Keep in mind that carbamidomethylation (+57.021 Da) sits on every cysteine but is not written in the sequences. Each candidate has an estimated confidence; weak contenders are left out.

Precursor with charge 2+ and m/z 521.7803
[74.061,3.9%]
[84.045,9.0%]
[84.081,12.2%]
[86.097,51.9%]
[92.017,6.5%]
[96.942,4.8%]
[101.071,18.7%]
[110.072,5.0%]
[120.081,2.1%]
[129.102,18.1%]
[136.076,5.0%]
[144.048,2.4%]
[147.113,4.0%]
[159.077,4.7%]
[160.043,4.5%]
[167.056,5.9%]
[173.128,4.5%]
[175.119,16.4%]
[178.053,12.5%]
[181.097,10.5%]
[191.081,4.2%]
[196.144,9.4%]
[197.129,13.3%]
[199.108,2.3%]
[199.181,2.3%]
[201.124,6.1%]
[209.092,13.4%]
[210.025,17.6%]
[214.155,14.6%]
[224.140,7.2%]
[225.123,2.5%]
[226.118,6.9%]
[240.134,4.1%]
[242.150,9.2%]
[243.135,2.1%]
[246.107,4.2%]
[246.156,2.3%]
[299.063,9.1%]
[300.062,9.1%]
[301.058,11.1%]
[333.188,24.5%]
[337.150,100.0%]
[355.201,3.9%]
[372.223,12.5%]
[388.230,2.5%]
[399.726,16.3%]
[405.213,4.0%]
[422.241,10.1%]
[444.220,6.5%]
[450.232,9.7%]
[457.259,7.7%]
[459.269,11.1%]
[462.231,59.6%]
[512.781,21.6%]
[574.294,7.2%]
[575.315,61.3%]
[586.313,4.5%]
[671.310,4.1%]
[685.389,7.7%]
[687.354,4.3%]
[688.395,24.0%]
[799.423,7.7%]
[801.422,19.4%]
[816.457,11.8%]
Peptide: EPQLIESAR
Match confidence: 99%
Formula: C44H75N13O16; Bonds covered: 8 of 8; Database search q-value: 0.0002; Residues the ladder does not order: none
Peak annotations: y1 175.12, y2 246.16, y3 333.19, y4 462.23, y5 575.32, y6 688.40, y7 816.46, y8^2 457.26, y4-18 444.22, y7-17 799.42, y7-18^2 399.73, b2-18 209.09, b3-18 337.15, b4-18 450.23, a2 199.11, internal SA 159.08, internal QL-28 214.16, internal IE-18 225.12, internal PQ 226.12, internal QL 242.15, internal IE 243.14, immonium E-18 84.05, immonium L/I 86.10, immonium Q 101.07

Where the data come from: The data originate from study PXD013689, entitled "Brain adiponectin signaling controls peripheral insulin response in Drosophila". Sample from Drosophila melanogaster. Experimental condition: material: whole larvae lysate; extract: anti-Myc immunoprecipitation. The proteins had been digested by trypsin. Measured on Q Exactive.